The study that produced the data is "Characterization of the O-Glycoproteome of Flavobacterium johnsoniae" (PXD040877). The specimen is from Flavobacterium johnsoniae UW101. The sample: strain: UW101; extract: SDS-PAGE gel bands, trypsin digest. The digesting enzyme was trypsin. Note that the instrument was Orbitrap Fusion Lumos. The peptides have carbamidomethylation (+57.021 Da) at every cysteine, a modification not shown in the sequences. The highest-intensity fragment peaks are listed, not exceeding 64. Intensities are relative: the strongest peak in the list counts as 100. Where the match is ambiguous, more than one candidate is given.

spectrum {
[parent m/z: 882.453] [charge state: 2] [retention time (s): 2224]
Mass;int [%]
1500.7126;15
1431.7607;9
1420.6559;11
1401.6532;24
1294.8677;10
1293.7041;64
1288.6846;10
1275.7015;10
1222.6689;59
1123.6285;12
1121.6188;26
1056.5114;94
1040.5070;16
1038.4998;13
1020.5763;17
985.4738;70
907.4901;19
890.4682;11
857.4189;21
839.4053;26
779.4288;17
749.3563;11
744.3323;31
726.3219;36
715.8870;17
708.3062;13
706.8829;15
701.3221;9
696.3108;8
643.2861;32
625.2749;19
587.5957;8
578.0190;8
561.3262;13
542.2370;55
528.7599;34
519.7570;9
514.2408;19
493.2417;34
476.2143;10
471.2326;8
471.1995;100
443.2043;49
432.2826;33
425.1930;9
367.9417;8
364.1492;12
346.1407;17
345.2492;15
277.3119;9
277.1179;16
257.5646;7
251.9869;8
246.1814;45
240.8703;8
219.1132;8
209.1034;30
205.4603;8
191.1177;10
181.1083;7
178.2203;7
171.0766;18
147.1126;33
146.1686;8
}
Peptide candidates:
#1 (+26)-SGYHATTIQAFESVVK (very likely)
Mods: an acetaldehyde adduct on the N-terminus; Calculated mass: 1762.8890 Da; Bonds covered: 14 of 15; Protein match: Aminopeptidase N (Fjoh_1551, A5FJN6); Protein positions: 600-615; Protein's organism: Flavobacterium johnsoniae; Neutral mass: 1762.891 Da; Residues whose order the peaks leave open: S1-G2
Ion assignments: [(147.11, "y1"), (246.18, "y2"), (345.25, "y3"), (432.28, "y4"), (561.33, "y5"), (779.43, "y7"), (907.49, "y8"), (1020.58, "y9"), (1121.62, "y10"), (1222.67, "y11"), (1293.70, "y12"), (715.89, "y13++"), (171.08, "b2"), (471.20, "b4"), (542.24, "b5"), (643.29, "b6"), (744.33, "b7"), (857.42, "b8"), (985.47, "b9"), (493.24, "b9++"), (1056.51, "b10"), (528.76, "b10++"), (890.47, "y8-NH3"), (1275.70, "y12-H2O"), (706.88, "y13-H2O++"), (625.27, "b6-H2O"), (726.32, "b7-H2O"), (839.41, "b8-H2O"), (1038.50, "b10-H2O"), (519.76, "b10-H2O++"), (1401.65, "b13-H2O"), (701.32, "b13-H2O++"), (1500.71, "b14-H2O"), (443.20, "a4"), (514.24, "a5"), (181.11, "int(HA-CO)"), (191.12, "int(AF-CO)"), (209.10, "int(HA)"), (219.11, "int(AF)"), (277.12, "int(FE)"), (346.14, "int(FES-H2O)"), (364.15, "int(FES)"), (476.21, "int(QAFE)")]